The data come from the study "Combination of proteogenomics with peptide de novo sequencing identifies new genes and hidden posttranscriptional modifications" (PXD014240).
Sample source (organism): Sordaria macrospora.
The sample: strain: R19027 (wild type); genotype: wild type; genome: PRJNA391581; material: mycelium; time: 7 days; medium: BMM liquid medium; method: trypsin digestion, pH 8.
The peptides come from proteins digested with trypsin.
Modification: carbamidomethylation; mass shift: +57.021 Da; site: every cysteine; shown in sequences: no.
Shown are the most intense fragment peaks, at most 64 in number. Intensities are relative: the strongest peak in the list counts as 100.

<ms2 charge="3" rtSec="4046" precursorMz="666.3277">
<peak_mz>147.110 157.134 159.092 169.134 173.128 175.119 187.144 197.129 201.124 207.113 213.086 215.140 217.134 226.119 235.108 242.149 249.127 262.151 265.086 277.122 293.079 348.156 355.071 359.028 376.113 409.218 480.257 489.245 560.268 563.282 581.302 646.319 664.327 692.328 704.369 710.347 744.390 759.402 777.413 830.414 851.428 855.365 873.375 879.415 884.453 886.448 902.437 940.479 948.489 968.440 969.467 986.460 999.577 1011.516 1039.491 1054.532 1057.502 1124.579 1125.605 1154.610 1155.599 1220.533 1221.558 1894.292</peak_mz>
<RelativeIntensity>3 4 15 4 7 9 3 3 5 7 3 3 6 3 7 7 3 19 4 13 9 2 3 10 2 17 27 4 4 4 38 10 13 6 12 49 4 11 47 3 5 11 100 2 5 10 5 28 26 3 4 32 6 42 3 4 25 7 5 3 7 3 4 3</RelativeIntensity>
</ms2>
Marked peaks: {"175.119": "y1", "187.144": "int TL-CO", "197.129": "int TL-H2O", "207.113": "int AY-CO", "215.140": "int TL", "235.108": "int AY", "249.127": "int LM[+31.9898]-CO", "262.151": "y2", "265.086": "int M[+31.9898]E-CO", "277.122": "int LM[+31.9898]", "293.079": "int M[+31.9898]E", "348.156": "int ALM[+31.9898]", "409.218": "y3", "480.257": "y4", "563.282": "b5", "581.302": "y5", "646.319": "b6-H2O", "664.327": "b6", "692.328": "y6-H2O", "710.347": "y6", "759.402": "b7-H2O", "777.413": "b7", "855.365": "y7-H2O", "873.375": "y7", "940.479": "b8", "968.440": "y8-H2O", "986.460": "y8", "1011.516": "b9", "1039.491": "y9-H2O", "1057.502": "y9"}
Match: KAAYETLYALM[+31.9898]ETAFSR, probability 0.90
Modifications: dioxidation on M11 | Chemical formula: C89H137N21O29S | Monoisotopic mass: 1995.9612 Da | Bonds covered: 12 of 16 | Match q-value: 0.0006 | Source protein: TATA-binding protein interacting (TIP20) domain-containing protein (SMACR_07972, A0A8S8ZMD9) | Location: 1187-1203 | Taxon: Sordaria macrospora | Order not fixed by the main ion series: K1-E5